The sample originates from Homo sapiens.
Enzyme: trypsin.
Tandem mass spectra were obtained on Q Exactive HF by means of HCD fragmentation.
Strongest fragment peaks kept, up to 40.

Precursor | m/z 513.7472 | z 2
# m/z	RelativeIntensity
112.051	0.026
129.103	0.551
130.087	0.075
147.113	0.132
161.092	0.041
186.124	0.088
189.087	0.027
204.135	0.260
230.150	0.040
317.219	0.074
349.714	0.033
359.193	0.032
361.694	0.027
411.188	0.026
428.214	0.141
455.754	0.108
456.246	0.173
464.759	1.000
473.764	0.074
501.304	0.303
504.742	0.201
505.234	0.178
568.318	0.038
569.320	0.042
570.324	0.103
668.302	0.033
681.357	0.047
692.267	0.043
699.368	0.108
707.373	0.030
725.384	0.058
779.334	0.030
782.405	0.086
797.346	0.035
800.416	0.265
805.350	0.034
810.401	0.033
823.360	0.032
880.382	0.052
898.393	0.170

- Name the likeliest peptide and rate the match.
  KTES[Phospho]PSLGK
Assignment confidence: 0.99
Next best: nothing close

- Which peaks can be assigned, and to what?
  {"129.103": "y1-H2O", "130.087": "y1-NH3", "147.113": "y1", "186.124": "y2-H2O", "204.135": "y2", "230.150": "b2", "317.219": "y3", "359.193": "b3", "428.214": "b4-H3PO4", "464.759": "parent-H3PO4 2+", "501.304": "y5", "504.742": "parent-H2O 2+", "505.234": "parent-NH3 2+", "570.324": "y6-H3PO4", "668.302": "y6", "692.267": "b6-H2O", "699.368": "y7-H3PO4", "725.384": "b7-H3PO4", "779.334": "y7-H2O", "782.405": "b8-H3PO4", "797.346": "y7", "800.416": "y8-H3PO4", "805.350": "b7-H2O", "823.360": "b7", "880.382": "b8", "898.393": "y8"}

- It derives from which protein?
  G protein-regulated inducer of neurite outgrowth 1 (GPRIN1, Q7Z2K8), residues 701 to 709.

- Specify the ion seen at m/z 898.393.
  m/z 898.393 represents y8, namely the last 8 residues (TESPSLGK), charge 1+.

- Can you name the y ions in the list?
  y1, y2, y3, y5, y6, y7 and y8.

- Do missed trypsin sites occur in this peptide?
  No cut occurred after K1, so the count is 1.